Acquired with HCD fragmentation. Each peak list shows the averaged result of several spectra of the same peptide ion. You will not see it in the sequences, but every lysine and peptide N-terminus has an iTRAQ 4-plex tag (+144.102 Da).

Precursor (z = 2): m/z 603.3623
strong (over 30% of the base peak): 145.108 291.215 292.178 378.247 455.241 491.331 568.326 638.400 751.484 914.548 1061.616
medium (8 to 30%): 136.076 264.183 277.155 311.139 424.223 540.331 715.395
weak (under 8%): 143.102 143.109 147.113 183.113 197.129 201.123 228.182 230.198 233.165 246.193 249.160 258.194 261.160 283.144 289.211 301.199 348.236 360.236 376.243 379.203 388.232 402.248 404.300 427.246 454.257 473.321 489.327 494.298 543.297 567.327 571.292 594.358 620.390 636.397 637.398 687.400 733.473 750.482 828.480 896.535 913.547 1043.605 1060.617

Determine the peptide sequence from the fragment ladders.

Given a precursor m/z of 603.3623 and a charge of 2+, the neutral mass equals 1204.710 Da.

The y ions, taken from the C-terminus, build up from water plus a proton (19.018):
y1 291.215: +272.197 = K(+144.10)
y2 378.247: +87.032 = S
y3 491.331: +113.084 = L/I
y4 638.400: +147.069 = F
y5 751.484: +113.084 = L/I
y6 914.548: +163.064 = Y
Last y ion to whole peptide (MH+): 291.17 = F with the terminal +144.10

The b ladder begins at 1.007 (a proton) and is read from the N-terminus:
b1 292.178: +291.171 = F with the terminal +144.10
b2 455.241: +163.063 = Y
b3 568.326: +113.085 = L/I
b4 715.395: +147.069 = F
b5 828.480: +113.085 = L/I
Beyond the last b ion, up to the whole peptide (MH+, less water): 359.23 = a gap consistent with K(+144.10) + S

Assigned peptide FYLFLSK, theoretical mass 1204.710 Da. Note that the steps do not separate L from I.

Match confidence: firm
Annotation: 136.076 Y immonium, 145.108 cleaved tag, 183.113 int LS-H2O, 201.123 int LS, 233.165 int LF-CO, 249.160 int YL-CO, 261.160 int LF, 264.183 a1, 277.155 int YL, 291.215 y1, 292.178 b1, 360.236 y2-H2O, 376.243 y5 2+, 378.247 y2, 424.223 int YLF, 427.246 a2, 455.241 b2, 473.321 y3-H2O, 491.331 y3, 540.331 a3, 568.326 b3, 594.358 parent-H2O 2+, 620.390 y4-H2O, 638.400 y4, 687.400 a4, 715.395 b4, 733.473 y5-H2O, 751.484 y5, 828.480 b5, 896.535 y6-H2O, 914.548 y6